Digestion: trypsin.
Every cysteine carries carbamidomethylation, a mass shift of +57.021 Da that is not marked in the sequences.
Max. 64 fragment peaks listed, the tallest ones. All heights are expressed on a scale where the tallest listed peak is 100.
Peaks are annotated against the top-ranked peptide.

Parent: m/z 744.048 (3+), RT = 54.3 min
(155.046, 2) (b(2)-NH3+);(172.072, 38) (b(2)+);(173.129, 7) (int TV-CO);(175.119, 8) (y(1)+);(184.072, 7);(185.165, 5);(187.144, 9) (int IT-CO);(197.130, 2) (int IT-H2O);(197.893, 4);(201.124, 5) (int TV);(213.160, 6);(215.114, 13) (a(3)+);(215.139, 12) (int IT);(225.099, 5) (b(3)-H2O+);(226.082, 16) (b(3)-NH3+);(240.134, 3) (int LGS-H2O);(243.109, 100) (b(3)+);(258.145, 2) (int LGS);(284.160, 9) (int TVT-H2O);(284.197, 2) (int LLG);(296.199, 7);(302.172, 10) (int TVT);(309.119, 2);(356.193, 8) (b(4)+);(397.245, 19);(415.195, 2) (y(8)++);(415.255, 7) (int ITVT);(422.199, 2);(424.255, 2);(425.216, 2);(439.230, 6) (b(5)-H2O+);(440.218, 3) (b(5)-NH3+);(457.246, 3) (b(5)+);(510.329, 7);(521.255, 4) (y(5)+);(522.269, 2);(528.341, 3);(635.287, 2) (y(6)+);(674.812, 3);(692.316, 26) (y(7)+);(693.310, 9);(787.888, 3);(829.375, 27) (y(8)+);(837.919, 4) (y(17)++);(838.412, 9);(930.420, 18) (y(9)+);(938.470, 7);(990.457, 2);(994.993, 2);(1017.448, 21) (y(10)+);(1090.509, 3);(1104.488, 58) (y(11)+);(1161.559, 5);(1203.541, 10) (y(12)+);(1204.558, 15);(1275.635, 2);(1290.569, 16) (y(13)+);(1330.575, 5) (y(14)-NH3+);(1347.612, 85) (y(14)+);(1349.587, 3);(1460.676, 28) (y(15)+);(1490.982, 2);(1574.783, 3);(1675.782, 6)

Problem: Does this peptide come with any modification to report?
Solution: No reportable modification.

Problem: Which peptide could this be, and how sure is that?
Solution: NGAITVTLLGSVSSTHGNSMGAR (prob. 0.99)

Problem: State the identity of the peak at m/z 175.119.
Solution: m/z 175.119 is identified as y(1)+, representing the last residue (R), charge 1+.

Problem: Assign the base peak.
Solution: Assignment for m/z 243.109: b(3)+, i.e. the first 3 residues (NGA), charge 1+.